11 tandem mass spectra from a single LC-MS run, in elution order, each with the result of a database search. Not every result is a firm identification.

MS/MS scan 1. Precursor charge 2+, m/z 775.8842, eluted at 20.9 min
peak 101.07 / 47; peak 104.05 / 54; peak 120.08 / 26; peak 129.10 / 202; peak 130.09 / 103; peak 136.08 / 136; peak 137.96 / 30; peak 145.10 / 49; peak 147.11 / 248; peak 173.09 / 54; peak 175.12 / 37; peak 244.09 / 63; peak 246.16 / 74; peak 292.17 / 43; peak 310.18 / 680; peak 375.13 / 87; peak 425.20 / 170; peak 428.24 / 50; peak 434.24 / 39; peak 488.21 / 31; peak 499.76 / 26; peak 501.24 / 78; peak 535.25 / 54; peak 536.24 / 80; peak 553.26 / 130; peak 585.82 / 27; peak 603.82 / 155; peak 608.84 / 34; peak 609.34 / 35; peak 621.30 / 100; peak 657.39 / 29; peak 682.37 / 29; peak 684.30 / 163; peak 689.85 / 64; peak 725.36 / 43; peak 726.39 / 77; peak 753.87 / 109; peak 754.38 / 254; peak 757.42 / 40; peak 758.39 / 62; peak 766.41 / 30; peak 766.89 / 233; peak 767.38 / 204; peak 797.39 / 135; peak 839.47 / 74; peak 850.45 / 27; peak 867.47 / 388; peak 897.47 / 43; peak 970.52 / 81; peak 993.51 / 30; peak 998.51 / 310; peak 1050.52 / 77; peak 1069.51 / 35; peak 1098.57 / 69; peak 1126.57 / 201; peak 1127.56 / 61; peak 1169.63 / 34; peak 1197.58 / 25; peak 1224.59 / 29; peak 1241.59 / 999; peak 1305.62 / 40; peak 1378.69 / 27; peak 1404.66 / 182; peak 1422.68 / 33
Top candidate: TAGDRGPVLMQDYK
Confidence: 99%
Other candidates: none
Species: Cellulophaga lytica; Observed mass: 1549.754 Da; Termini: one end was not made by the enzyme
Interpreted peaks: 147.11 y1 | 310.18 y2 | 425.20 y3 | 553.26 y4 | 684.30 y5 | 797.39 y6 | 993.51 y8 | 1050.52 y9 | 603.82 y10^2 | 1378.69 y12 | 689.85 y12^2 | 725.36 y13^2 | 173.09 b2 | 501.24 b5 | 754.38 b8 | 867.47 b9 | 434.24 b9^2 | 998.51 b10 | 499.76 b10^2 | 1126.57 b11 | 1241.59 b12 | 621.30 b12^2 | 1404.66 b13 | 129.10 y1-18 | 130.09 y1-17 | 292.17 y2-18 | 535.25 y4-18 | 536.24 y4-17 | 850.45 b9-17 | 145.10 a2 | 726.39 a8 | 839.47 a9 | 970.52 a10 | 1098.57 a11 | 766.89 precursor-18^2 | 767.38 precursor-17^2 | 244.09 int QD | 375.13 int MQD | 488.21 int LMQD | 101.07 imm(Q) | 104.05 imm(M) | 136.08 imm(Y)

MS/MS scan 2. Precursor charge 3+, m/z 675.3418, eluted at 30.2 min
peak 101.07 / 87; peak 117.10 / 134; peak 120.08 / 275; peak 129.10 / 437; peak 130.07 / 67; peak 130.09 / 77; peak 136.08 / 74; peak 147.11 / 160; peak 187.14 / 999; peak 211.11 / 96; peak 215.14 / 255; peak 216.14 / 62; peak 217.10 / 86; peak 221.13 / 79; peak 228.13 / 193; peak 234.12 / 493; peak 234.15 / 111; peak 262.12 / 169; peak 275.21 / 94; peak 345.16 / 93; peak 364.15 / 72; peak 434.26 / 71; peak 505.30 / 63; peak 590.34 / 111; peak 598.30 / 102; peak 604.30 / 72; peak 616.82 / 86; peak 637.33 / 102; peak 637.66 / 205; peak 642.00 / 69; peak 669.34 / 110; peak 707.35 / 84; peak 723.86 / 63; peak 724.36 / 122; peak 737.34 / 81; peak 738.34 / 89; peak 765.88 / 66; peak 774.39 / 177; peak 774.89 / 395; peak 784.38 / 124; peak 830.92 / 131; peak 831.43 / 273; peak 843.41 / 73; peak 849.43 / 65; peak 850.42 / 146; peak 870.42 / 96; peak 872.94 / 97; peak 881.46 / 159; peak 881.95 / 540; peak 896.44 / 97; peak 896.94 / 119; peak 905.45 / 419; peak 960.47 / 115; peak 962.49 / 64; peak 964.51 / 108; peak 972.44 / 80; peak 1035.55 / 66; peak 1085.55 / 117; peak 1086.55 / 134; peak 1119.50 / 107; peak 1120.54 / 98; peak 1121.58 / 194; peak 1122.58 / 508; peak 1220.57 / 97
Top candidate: NFTITFDVSKYSDTEKK selected as M+1
Confidence: 99%
Other candidates: none
Species: Cellulophaga lytica; Observed mass: 2023.004 Da (M+1 peak)
Interpreted peaks: 147.11 y1 | 275.21 y2 | 505.30 y4 | 707.35 y6 | 870.42 y7 | 1085.55 y9 | 723.86 y12^2 | 774.39 y13^2 | 830.92 y14^2 | 881.46 y15^2 | 262.12 b2 | 724.36 b6 | 129.10 y1-18 | 130.09 y1-17 | 765.88 y13-17^2 | 872.94 y15-17^2 | 345.16 b3-18 | 234.12 a2 | 669.34 precursor-17^3 | 120.08 imm(F) | 136.08 imm(Y) | 774.89 y13^2 iso1 | 831.43 y14^2 iso1 | 1086.55 y9 iso1

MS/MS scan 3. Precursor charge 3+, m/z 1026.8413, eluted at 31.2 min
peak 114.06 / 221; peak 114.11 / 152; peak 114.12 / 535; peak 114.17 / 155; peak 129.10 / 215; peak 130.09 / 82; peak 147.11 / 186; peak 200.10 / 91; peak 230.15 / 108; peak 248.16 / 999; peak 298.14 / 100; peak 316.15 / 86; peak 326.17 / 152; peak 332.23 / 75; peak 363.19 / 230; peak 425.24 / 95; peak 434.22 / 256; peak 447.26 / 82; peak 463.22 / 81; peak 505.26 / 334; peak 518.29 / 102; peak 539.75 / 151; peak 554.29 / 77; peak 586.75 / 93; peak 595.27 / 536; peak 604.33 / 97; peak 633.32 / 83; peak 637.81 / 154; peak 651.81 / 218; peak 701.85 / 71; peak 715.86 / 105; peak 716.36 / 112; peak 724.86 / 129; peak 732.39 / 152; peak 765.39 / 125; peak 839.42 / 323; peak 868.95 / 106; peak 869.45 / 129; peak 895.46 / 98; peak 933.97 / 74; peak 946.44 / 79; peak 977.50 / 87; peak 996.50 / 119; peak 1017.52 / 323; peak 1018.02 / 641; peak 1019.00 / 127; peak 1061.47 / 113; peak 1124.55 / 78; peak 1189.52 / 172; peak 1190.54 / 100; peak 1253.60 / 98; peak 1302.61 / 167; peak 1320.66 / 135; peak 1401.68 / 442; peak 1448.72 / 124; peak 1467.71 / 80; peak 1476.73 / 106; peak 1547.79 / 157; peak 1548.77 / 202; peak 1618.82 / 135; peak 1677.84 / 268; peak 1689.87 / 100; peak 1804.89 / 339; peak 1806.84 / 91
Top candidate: AQAEDRFQDQIVPIDVEQTYVDAN(+0.98)GKK
Confidence: 98%
Other candidates: none
Species: Cellulophaga lytica; Observed mass: 3077.502 Da
Interpreted peaks: 147.11 y1 | 332.23 y3 | 447.26 y4 | 518.29 y5 | 633.32 y6 | 732.39 y7 | 895.46 y8 | 996.50 y9 | 1253.60 y11 | 1677.84 y15 | 839.42 y15^2 | 200.10 b2 | 946.44 b8 | 1061.47 b9 | 1189.52 b10 | 595.27 b10^2 | 1302.61 b11 | 651.81 b11^2 | 1401.68 b12 | 129.10 y1-18 | 130.09 y1-17 | 586.75 b10-17^2 | 326.17 int PID | 425.24 int VPID | 554.29 int PIDVE

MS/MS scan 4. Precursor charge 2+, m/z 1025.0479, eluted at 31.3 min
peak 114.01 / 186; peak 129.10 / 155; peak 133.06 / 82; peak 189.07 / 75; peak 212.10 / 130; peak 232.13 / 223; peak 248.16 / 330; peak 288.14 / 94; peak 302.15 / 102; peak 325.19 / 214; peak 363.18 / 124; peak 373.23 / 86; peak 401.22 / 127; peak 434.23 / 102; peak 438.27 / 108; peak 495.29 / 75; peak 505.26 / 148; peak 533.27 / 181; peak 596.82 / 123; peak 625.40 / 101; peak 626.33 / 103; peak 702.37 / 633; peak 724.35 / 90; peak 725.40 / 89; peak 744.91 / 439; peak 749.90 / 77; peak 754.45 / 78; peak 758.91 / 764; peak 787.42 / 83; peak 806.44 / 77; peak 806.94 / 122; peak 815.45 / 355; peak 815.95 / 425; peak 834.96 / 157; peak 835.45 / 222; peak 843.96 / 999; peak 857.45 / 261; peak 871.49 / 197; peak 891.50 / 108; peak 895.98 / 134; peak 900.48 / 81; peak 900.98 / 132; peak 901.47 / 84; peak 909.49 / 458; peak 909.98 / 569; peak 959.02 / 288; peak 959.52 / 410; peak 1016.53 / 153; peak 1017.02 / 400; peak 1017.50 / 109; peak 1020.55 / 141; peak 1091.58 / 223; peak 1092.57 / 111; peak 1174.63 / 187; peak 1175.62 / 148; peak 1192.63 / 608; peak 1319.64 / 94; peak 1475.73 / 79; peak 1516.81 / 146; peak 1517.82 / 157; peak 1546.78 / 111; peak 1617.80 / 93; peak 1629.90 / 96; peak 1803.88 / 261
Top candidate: KIGQVVEHEATPNILGMVN
Confidence: 99%
Other candidates: none
Species: Cellulophaga lytica; Observed mass: 2048.081 Da; Termini: one end was not made by the enzyme
Interpreted peaks: 133.06 y1 | 232.13 y2 | 533.27 y5 | 857.45 y8 | 625.40 b6 | 754.45 b7 | 891.50 b8 | 1020.55 b9 | 1091.58 b10 | 1192.63 b11 | 596.82 b11^2 | 702.37 b13^2 | 1516.81 b14 | 758.91 b14^2 | 1629.90 b15 | 815.45 b15^2 | 843.96 b16^2 | 909.49 b17^2 | 959.02 b18^2 | 1174.63 b11-18 | 1175.62 b11-17 | 749.90 b14-18^2 | 806.44 b15-18^2 | 806.94 b15-17^2 | 834.96 b16-18^2 | 835.45 b16-17^2 | 900.48 b17-18^2 | 1016.53 precursor-17^2 | 189.07 int GM | 212.10 int PN | 288.14 int GMV | 302.15 int LGM | 325.19 int PNI | 401.22 int LGMV | 438.27 int PNIL | 495.29 int PNILG | 626.33 int PNILGM | 815.95 b15^2 iso1 | 900.98 b17-18^2 iso1 | 909.98 b17^2 iso1 | 959.52 b18^2 iso1 | 1517.82 b14 iso1

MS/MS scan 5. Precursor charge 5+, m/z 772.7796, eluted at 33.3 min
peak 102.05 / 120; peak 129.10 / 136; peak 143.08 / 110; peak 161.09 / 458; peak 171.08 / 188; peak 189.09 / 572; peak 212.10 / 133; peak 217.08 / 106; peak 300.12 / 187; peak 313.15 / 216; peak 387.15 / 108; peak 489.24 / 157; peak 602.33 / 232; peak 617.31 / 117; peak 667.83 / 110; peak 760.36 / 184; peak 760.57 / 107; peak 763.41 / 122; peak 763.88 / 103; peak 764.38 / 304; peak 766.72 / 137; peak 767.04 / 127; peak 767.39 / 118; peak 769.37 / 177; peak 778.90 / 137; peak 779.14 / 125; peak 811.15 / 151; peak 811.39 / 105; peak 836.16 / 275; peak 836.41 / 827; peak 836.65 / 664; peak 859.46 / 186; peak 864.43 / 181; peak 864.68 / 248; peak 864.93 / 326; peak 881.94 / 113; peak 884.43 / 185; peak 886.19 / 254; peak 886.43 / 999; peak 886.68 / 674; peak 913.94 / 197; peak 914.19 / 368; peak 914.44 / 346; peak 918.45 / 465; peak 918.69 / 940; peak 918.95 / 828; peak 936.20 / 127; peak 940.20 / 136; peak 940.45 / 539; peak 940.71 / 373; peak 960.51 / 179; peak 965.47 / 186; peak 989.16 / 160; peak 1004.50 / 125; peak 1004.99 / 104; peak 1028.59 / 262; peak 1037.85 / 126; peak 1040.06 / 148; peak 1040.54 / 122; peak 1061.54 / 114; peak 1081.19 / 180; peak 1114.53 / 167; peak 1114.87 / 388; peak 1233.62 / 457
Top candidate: TSESITEFADKTFSGHLQYTHQFDKTSGILEQGR selected as M+1
Confidence: 85%
Other candidates: none
Species: Cellulophaga lytica; Observed mass: 3858.862 Da (M+1 peak)
Interpreted peaks: 489.24 y4 | 602.33 y5 | 859.46 y8 | 960.51 y9 | 940.45 y16^2 | 1004.50 y17^2 | 1037.85 y27^3 | 1114.53 y29^3 | 189.09 b2 | 171.08 b2-18 | 300.12 b3-18 | 387.15 b4-18 | 161.09 a2 | 965.47 precursor^4 | 102.05 imm(E) | 1114.87 y29^3 iso1

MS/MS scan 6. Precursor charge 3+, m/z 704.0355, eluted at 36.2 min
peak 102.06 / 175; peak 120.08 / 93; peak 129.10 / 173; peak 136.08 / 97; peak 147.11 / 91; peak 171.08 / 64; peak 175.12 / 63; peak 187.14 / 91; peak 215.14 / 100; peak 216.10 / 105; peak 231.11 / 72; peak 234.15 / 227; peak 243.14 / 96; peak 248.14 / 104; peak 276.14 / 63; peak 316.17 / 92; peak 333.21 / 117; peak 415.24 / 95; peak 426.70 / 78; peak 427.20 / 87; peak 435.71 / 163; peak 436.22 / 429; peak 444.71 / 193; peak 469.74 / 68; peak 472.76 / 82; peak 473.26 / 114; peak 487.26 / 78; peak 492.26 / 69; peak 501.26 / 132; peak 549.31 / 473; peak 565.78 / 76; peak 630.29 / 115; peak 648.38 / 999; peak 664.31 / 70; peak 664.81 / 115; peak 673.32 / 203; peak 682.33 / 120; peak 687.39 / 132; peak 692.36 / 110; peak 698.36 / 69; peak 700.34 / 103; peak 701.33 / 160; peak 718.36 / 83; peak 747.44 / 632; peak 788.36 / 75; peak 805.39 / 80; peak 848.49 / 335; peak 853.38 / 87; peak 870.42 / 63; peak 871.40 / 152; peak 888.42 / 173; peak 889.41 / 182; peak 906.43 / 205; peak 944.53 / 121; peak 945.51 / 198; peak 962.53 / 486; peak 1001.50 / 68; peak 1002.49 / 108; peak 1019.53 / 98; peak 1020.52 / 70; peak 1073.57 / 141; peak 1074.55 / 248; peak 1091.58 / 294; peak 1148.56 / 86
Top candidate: QFNKEASTLENTVVLCVSK
Confidence: 90%
Other candidates: none
Species: Cellulophaga lytica; Observed mass: 2109.085 Da
Interpreted peaks: 147.11 y1 | 234.15 y2 | 333.21 y3 | 436.22 y4 | 549.31 y5 | 648.38 y6 | 747.44 y7 | 848.49 y8 | 962.53 y9 | 1091.58 y10 | 276.14 b2 | 718.36 b6 | 805.39 b7 | 906.43 b8 | 1148.56 b10 | 682.33 b12^2 | 129.10 y1-18 | 944.53 y9-18 | 945.51 y9-17 | 472.76 y9-18^2 | 473.26 y9-17^2 | 1073.57 y10-18 | 1074.55 y10-17 | 630.29 b5-17 | 700.34 b6-18 | 701.33 b6-17 | 788.36 b7-17 | 888.42 b8-18 | 889.41 b8-17 | 444.71 b8-18^2 | 1001.50 b9-18 | 1002.49 b9-17 | 501.26 b9-18^2 | 565.78 b10-18^2 | 673.32 b12-18^2 | 248.14 a2 | 698.36 precursor-17^3 | 187.14 int TL-28 | 215.14 int TL | 216.10 int NT | 316.17 int VLC | 415.24 int VVLC | 102.06 imm(E) | 120.08 imm(F)

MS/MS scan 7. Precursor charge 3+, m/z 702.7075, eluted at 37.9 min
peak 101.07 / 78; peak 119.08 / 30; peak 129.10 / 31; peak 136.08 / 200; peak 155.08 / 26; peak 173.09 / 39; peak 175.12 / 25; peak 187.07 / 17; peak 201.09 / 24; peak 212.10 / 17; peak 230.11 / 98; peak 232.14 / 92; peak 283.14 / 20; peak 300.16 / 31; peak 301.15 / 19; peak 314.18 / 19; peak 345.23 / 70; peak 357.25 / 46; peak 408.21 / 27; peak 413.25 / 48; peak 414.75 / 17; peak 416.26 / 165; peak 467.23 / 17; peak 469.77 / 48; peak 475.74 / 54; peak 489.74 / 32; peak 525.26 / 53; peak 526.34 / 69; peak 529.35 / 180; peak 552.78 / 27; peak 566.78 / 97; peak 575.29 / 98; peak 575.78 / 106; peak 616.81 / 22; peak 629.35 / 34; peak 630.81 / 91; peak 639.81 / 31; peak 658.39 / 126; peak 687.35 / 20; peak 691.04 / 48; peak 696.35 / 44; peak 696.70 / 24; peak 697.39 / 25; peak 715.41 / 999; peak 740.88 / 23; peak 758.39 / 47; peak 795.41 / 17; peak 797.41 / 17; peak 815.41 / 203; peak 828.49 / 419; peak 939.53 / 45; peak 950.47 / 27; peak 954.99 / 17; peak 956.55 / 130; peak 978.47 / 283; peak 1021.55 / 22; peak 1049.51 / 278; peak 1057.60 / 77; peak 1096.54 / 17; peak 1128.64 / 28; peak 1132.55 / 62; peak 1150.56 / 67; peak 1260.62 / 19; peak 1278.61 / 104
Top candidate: KGQVLCEGYATQLGELALGR
Confidence: 90%
Other candidates: none
Species: Cellulophaga lytica; Observed mass: 2105.101 Da
Interpreted peaks: 175.12 y1 | 232.14 y2 | 345.23 y3 | 416.26 y4 | 529.35 y5 | 658.39 y6 | 715.41 y7 | 828.49 y8 | 414.75 y8^2 | 956.55 y9 | 1057.60 y10 | 1128.64 y11 | 314.18 b3 | 413.25 b4 | 526.34 b5 | 629.35 b6 | 758.39 b7 | 815.41 b8 | 408.21 b8^2 | 978.47 b9 | 489.74 b9^2 | 1049.51 b10 | 525.26 b10^2 | 1150.56 b11 | 575.78 b11^2 | 1278.61 b12 | 639.81 b12^2 | 696.35 b13^2 | 939.53 y9-17 | 469.77 y9-18^2 | 797.41 b8-18 | 1132.55 b11-18 | 566.78 b11-18^2 | 1260.62 b12-18 | 630.81 b12-18^2 | 687.35 b13-18^2 | 950.47 a9 | 696.70 precursor-18^3 | 155.08 int AT-18 | 173.09 int AT | 187.07 int EG | 212.10 int TQ-18 | 230.11 int TQ | 283.14 int ATQ-18 | 300.16 int LGE | 301.15 int ATQ | 101.07 imm(Q) | 136.08 imm(Y)

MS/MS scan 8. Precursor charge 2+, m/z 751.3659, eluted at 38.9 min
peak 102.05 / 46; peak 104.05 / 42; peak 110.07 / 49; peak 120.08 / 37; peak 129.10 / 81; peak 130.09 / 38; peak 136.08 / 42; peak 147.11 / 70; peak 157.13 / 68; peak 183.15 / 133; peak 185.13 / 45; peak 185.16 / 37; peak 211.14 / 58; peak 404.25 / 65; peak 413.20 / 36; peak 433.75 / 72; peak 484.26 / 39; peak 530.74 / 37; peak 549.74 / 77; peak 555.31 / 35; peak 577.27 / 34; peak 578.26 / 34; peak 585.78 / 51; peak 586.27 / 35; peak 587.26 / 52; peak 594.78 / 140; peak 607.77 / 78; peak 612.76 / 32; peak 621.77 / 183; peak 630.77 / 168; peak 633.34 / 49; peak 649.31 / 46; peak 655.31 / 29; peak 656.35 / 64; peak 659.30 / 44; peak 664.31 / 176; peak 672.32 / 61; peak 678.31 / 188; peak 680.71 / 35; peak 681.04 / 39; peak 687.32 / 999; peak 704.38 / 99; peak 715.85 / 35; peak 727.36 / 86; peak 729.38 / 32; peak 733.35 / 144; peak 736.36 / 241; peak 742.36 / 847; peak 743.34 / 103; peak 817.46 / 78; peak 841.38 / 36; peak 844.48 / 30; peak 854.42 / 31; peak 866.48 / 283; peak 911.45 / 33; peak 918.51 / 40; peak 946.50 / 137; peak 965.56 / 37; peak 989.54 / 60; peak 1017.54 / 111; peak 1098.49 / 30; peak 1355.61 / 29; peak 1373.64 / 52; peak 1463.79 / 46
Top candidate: ALESFLGNVEGSLK with a calcium ion in place of two protons (+37.947 Da); the site is not settled
Confidence: 40%
Other candidates: none
Observed mass: 1500.717 Da
Interpreted peaks: 147.11 y1 | 404.25 y4 | 841.38 y8 | 594.78 y11^2 | 659.30 y12^2 | 715.85 y13^2 | 185.13 b2 | 1098.49 b10 | 1355.61 b13 | 129.10 y1-18 | 130.09 y1-17 | 585.78 y11-18^2 | 586.27 y11-17^2 | 157.13 a2 | 742.36 precursor-18^2 | 102.05 imm(E) | 120.08 imm(F)

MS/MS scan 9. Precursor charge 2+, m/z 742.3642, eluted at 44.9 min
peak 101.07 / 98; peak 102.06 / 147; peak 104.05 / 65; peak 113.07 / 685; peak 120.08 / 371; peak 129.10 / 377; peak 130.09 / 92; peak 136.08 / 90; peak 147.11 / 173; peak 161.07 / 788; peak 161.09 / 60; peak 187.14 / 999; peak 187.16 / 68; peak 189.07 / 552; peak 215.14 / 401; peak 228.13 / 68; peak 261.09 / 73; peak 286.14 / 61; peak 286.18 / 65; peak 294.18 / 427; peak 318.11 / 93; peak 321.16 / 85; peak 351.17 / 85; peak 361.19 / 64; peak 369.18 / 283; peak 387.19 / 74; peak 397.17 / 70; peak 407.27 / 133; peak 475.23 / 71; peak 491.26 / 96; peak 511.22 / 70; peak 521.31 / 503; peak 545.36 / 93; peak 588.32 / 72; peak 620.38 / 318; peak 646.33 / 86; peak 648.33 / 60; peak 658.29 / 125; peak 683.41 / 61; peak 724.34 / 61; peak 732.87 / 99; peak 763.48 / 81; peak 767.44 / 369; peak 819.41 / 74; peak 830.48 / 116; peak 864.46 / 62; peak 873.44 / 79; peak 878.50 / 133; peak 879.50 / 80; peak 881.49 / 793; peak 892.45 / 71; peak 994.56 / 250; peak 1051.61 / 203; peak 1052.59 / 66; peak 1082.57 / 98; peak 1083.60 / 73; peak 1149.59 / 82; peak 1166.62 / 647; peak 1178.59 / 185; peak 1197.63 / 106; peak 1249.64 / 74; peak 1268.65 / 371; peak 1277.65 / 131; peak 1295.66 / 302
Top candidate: GMEN(+0.98)GINFVNIFK
Confidence: 90%
Other candidates: none
Species: Cellulophaga lytica; Observed mass: 1482.714 Da
Interpreted peaks: 147.11 y1 | 294.18 y2 | 407.27 y3 | 521.31 y4 | 620.38 y5 | 767.44 y6 | 881.49 y7 | 1166.62 y10 | 1295.66 y11 | 648.33 y11^2 | 189.07 b2 | 318.11 b3 | 129.10 y1-18 | 130.09 y1-17 | 864.46 y7-17 | 1149.59 y10-17 | 1277.65 y11-18 | 161.07 a2 | 228.13 int IN | 261.09 int ME | 286.14 int N(+0.98)GI | 361.19 int NFV | 475.23 int NFVN | 102.06 imm(E) | 104.05 imm(M) | 120.08 imm(F)

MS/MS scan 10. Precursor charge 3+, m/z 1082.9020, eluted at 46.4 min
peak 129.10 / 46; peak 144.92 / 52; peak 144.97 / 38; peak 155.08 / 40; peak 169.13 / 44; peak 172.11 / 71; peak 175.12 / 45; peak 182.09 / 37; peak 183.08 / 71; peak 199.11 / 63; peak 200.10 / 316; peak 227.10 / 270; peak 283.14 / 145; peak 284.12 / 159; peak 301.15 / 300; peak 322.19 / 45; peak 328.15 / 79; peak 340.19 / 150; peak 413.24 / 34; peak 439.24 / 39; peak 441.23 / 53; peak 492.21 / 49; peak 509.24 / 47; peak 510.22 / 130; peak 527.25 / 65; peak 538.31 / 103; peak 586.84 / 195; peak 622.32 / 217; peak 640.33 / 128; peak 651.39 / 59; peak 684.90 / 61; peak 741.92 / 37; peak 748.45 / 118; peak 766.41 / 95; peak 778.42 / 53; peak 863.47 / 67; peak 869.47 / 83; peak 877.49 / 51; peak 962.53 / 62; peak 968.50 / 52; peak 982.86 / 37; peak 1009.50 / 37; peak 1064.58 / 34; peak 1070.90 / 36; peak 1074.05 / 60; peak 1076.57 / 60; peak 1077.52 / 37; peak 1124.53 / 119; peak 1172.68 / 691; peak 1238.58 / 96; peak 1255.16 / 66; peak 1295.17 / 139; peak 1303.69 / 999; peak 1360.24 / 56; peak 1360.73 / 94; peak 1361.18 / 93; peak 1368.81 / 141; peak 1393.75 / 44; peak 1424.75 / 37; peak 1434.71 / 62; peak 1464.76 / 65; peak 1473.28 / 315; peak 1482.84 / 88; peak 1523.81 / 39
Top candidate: QATPEIPPMLVLDENDNPVPLVDLQGKFR selected as M+1
Confidence: 99%
Other candidates: none
Species: Cellulophaga lytica; Observed mass: 3245.684 Da (M+1 peak)
Interpreted peaks: 175.12 y1 | 322.19 y2 | 748.45 y6 | 863.47 y7 | 962.53 y8 | 538.31 y9^2 | 1172.68 y10 | 586.84 y10^2 | 1368.81 y12 | 684.90 y12^2 | 1482.84 y13 | 741.92 y13^2 | 1255.16 y22^2 | 1303.69 y23^2 | 1360.24 y24^2 | 1424.75 y25^2 | 1473.28 y26^2 | 1523.81 y27^2 | 200.10 b2 | 301.15 b3 | 527.25 b5 | 640.33 b6 | 1295.17 y23-17^2 | 1464.76 y26-17^2 | 182.09 b2-18 | 183.08 b2-17 | 283.14 b3-18 | 284.12 b3-17 | 509.24 b5-18 | 510.22 b5-17 | 622.32 b6-18 | 172.11 a2 | 1076.57 precursor-18^3 | 199.11 int TP | 227.10 int PE | 328.15 int TPE | 340.19 int PEI | 441.23 int TPEI | 651.39 int PPMLVL

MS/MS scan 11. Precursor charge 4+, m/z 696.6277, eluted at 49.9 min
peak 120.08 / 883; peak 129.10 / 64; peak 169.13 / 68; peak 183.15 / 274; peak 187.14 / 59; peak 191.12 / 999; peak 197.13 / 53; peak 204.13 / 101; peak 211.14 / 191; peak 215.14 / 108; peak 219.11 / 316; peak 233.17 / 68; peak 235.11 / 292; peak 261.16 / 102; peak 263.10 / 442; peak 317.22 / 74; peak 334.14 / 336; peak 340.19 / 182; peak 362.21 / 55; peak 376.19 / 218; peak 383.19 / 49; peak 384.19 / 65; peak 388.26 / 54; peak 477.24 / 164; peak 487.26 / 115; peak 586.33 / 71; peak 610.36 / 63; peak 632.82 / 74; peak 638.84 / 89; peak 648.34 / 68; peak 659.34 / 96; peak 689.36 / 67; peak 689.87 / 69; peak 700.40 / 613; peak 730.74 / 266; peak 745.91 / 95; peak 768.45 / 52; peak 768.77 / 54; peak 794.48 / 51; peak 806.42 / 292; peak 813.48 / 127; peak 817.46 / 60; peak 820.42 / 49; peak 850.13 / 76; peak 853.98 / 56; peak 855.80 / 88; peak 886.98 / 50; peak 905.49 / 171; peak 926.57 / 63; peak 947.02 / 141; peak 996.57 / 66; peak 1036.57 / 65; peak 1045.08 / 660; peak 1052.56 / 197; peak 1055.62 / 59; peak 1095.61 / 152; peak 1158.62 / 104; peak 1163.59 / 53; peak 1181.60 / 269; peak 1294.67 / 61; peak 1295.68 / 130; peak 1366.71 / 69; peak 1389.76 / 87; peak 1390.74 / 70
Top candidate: AFDFLTPVADKVIAHCELLPSQALGK
Confidence: 90%
Other candidates: none
Species: Cellulophaga lytica; Observed mass: 2782.482 Da
Interpreted peaks: 204.13 y2 | 317.22 y3 | 388.26 y4 | 700.40 y7 | 813.48 y8 | 926.57 y9 | 1055.62 y10 | 1158.62 y11 | 1295.68 y12 | 648.34 y12^2 | 1366.71 y13 | 853.98 y16^2 | 947.02 y18^2 | 996.57 y19^2 | 1045.08 y20^2 | 1095.61 y21^2 | 730.74 y21^3 | 817.46 y23^3 | 855.80 y24^3 | 219.11 b2 | 334.14 b3 | 129.10 y1-18 | 586.33 y6-17 | 1036.57 y20-17^2 | 191.12 a2 | 169.13 int PV-28 | 183.15 int LP-28 | 187.14 int LT-28 | 197.13 int PV | 211.14 int LP | 215.14 int LT | 233.17 int FL-28 | 235.11 int FD-28 | 261.16 int FL | 263.10 int FD | 362.21 int FLT | 376.19 int DFL | 383.19 int PVAD | 384.19 int PSQA | 477.24 int DFLT | 610.36 int PVADKV | 120.08 imm(F)

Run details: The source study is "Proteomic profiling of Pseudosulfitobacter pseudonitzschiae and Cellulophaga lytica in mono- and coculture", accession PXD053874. Species listed for the study: Cellulophaga lytica and Pseudosulfitobacter pseudonitzschiae. The proteins had been digested by trypsin. MS/MS on Orbitrap Exploris 480, fragmentation by HCD.